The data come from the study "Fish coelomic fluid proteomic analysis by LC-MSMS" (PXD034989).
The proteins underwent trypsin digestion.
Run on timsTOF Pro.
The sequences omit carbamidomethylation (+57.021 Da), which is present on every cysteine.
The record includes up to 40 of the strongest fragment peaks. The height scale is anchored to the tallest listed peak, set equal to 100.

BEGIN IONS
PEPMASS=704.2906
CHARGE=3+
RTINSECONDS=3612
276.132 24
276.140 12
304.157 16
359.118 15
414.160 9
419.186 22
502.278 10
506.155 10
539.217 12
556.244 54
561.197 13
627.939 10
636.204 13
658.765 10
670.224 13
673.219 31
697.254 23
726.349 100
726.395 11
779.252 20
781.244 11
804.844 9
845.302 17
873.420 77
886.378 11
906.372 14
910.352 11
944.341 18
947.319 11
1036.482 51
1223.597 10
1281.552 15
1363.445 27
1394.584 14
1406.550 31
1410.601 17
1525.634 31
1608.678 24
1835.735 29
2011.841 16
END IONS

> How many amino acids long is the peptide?
The peptide has 16 residues.

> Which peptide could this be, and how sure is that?
#1 FQYM[Oxidation]DQDMYFGLHDER 98%

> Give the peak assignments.
mz,ion
304.157,y2
419.186,y3
556.244,y4
726.349,y6
873.420,y7
1036.482,y8
1410.601,y11
1525.634,y12
1835.735,y14
276.132,b2
944.341,b7
539.217,y4-NH3
359.118,internal DQD
506.155,internal M[Oxidation]DQD

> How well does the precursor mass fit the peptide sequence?
The deviation from the calculated m/z of 704.2926 is -2.9 ppm.

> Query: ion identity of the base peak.
The ion at m/z 726.349 is y6, corresponding to the last 6 residues (GLHDER), charge 1+.

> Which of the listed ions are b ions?
b2 and b7.

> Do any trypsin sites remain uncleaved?
The peptide contains none.